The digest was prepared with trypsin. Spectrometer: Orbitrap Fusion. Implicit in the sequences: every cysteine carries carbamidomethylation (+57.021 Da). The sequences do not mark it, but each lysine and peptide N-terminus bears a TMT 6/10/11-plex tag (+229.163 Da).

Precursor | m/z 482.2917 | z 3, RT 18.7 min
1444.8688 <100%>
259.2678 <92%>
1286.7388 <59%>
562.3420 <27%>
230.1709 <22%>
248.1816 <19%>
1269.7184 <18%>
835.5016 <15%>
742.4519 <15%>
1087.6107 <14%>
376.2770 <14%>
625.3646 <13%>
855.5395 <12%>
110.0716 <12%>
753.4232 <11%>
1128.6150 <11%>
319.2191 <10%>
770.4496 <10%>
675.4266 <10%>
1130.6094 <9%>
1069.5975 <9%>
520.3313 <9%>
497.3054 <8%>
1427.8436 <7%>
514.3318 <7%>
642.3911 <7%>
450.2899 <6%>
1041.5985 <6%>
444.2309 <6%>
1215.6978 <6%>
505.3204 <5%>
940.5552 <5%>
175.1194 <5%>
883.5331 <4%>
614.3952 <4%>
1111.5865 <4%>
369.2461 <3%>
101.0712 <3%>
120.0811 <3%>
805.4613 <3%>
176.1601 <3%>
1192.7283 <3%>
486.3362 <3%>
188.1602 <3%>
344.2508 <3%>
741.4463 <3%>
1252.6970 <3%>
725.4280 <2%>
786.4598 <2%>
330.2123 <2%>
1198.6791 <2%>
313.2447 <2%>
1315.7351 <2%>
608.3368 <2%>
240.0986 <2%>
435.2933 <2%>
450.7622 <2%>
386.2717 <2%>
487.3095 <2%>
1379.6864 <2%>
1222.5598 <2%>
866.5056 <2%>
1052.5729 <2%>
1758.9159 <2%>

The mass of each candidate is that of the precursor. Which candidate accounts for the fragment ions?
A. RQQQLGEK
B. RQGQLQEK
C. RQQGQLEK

Pick A, RQQQLGEK.

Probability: 0.99
Peaks accounted for: {"1444.87": "parent", "562.34": "y3", "230.17": "intact tag", "742.45": "a4", "376.28": "y1", "625.36": "b3-NH3", "855.54": "a5", "753.42": "b4-NH3", "770.45": "b4", "675.43": "y4", "1069.60": "b7", "497.31": "b2-NH3", "514.33": "b2", "642.39": "b3", "1041.60": "y7-H2O", "505.32": "y2", "940.56": "b6", "883.53": "b5", "614.40": "a3", "101.07": "Q immonium", "486.34": "a2", "786.46": "y5-NH3", "386.27": "b1", "487.31": "y2-H2O", "866.51": "b5-NH3", "1052.57": "b7-NH3"}